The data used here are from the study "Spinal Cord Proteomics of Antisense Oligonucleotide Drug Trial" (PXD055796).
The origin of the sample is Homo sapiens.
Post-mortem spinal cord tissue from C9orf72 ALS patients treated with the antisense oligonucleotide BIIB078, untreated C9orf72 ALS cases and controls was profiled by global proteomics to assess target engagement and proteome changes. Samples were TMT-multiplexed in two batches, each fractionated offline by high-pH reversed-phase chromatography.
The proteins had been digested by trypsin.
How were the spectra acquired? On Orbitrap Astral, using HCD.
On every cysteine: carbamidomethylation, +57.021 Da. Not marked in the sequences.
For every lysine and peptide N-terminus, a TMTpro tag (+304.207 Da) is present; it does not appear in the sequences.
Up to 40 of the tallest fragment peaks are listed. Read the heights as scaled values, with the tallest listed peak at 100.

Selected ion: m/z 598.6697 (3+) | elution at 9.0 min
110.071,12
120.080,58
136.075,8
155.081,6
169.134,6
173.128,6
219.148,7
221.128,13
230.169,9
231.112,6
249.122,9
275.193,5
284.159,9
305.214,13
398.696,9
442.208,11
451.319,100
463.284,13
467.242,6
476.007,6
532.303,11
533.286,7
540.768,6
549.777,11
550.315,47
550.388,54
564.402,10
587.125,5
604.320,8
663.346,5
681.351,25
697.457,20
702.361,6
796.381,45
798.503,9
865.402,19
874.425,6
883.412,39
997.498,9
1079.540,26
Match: SASMDSLTFVK [0.99]
PTMs: only the fixed ones; Calculated monoisotopic mass: 1792.9890 Da; Precursor error: -1.0 ppm; Share of listed intensity explained: 75%; Backbone bonds with an ion: 9 of 10; Source protein: Carnitine O-acetyltransferase (CRAT, P43155); Protein's organism: Homo sapiens; Measured neutral mass: 1792.987 Da; Residues whose order the peaks leave open: S1-A2
Peak labels: 120.080 Imm-F; 221.128 internal TF-CO; 231.112 internal TF-H2O; 249.122 internal TF; 305.214 intact tag; 451.319 y_1; 463.284 b_2; 532.303 b_3-H2O; 550.315 b_3; 550.388 y_2; 663.346 b_4-H2O; 681.351 b_4; 697.457 y_3; 796.381 b_5; 798.503 y_4; 865.402 b_6-H2O; 883.412 b_6; 1079.540 b_8-H2O